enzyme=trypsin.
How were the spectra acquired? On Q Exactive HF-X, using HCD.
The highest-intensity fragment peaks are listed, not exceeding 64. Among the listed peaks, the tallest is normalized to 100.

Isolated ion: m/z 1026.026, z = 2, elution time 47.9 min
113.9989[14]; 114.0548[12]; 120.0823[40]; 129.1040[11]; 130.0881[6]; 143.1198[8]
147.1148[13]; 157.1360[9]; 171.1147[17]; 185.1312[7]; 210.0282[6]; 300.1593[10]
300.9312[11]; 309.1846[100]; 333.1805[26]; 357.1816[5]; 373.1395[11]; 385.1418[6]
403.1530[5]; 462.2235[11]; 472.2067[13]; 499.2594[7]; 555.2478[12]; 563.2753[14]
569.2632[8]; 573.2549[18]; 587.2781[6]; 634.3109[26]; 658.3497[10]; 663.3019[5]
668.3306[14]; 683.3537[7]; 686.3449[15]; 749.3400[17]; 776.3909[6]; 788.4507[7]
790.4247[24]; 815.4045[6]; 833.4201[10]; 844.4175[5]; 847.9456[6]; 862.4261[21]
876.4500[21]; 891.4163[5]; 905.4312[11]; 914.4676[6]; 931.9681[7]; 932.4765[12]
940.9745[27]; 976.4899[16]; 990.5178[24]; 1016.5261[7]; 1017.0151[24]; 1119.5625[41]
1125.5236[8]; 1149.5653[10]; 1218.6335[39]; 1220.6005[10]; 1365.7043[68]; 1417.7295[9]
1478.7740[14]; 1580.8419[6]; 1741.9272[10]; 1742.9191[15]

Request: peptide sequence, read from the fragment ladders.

The precursor is at m/z 1026.026, its charge is 2+, and its neutral mass is 2050.037 Da.

Starting from water plus a proton (19.018), the y series reads from the C-terminus:
y1 147.1148: +128.0970 = K
y 333.1805: +186.0657 = a gap that fits W, or A + D, or E + G (order open)
y 462.2235: +129.0430 = E
y 563.2753: +101.0518 = T
y 634.3109: +71.0356 = A
y 749.3400: +115.0291 = D
y 862.4261: +113.0861 = L/I
y 990.5178: +128.0917 = K
y 1119.5625: +129.0447 = E
y 1218.6335: +99.0710 = V
y 1365.7043: +147.0708 = F
y 1478.7740: +113.0697 = L/I
What is left from the last y ion to MH+: 572.27 = an unresolved gap

b series, read from the N-terminus, starting from a proton (1.007):
b2 171.1147: +170.1074 = a gap that fits A + V, or G + L/I (order open)
b3 300.1593: +129.0446 = E
b4 357.1816: +57.0223 = G
b5 472.2067: +115.0251 = D
b6 573.2549: +101.0482 = T
b7 686.3449: +113.0900 = L/I
b8 833.4201: +147.0752 = F
b9 932.4765: +99.0564 = V
b 1417.7295: +485.2530 = an unresolved gap

Combined: [170.1074 Da]EGDTLFVEKLDATE[186.0657 Da]K. These steps give only the mass of each gap. Read L as L or I.

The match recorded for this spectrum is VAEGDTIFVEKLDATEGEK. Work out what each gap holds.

Gap 170.1074 -> VA (170.106)
Gap 186.0657 -> GE (186.064)
Peptide mass: 2050.011 Da (calculated).

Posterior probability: 99%
Annotated peaks:
147.1148  y1+
333.1805  y3+
462.2235  y4+
563.2753  y5+
634.3109  y6+
749.3400  y7+
862.4261  y8+
990.5178  y9+
1119.5625  y10+
1218.6335  y11+
1365.7043  y12+
683.3537  y12++
1478.7740  y13+
790.4247  y14++
847.9456  y15++
876.4500  y16++
940.9745  y17++
976.4899  y18++
171.1147  b2+
300.1593  b3+
357.1816  b4+
472.2067  b5+
573.2549  b6+
686.3449  b7+
833.4201  b8+
932.4765  b9+
1417.7295  b13+
129.1040  y1-H2O+
130.0881  y1-NH3+
844.4175  y8-H2O+
931.9681  y17-H2O++
555.2478  b6-H2O+
668.3306  b7-H2O+
815.4045  b8-H2O+
914.4676  b9-H2O+
143.1198  a2+
658.3497  a7+
1017.0151  p-H2O++
373.1395  internal-AEGD
403.1530  internal-EGDT
120.0823  Imm-F